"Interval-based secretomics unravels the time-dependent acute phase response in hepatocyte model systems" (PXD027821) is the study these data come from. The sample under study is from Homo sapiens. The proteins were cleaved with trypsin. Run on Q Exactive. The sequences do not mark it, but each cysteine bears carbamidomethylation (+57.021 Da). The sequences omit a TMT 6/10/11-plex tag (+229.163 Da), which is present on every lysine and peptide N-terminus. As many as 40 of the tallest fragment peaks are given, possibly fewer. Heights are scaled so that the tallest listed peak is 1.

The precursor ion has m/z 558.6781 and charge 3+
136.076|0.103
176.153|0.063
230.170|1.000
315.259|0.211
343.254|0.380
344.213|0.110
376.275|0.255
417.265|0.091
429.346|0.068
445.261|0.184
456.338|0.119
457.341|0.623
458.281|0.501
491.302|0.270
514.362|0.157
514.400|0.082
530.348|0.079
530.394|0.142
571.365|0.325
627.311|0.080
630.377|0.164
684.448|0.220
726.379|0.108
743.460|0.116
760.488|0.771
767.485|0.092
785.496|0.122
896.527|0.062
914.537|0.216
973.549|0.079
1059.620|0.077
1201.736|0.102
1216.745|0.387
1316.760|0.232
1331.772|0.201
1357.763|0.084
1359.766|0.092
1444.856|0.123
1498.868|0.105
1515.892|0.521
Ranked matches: {"IDILTELRDK": 0.99}
Modifications: only the fixed ones; Calculated monoisotopic mass: 1673.0129 Da; Share of listed intensity explained: 62%; Backbone bonds with an ion: 8 of 9; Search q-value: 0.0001; From protein: Kinesin-like protein KIF2A (KIF2A, O00139); Measured neutral mass: 1673.012 Da; Stretches of unproven order: L7-R8
Labelled peaks: 230.170 -> intact tag; 760.488 -> y_4; 458.281 -> b_2; 1216.745 -> y_8; 343.254 -> b_1; 571.365 -> b_3; 491.302 -> y_2; 376.275 -> y_1; 684.448 -> b_4; 914.537 -> b_6; 315.259 -> a_1; 1331.772 -> y_9; 630.377 -> y_3-NH3; 785.496 -> b_5; 743.460 -> y_4-NH3; 767.485 -> b_5-H2O; 973.549 -> y_6-NH3; 896.527 -> b_6-H2O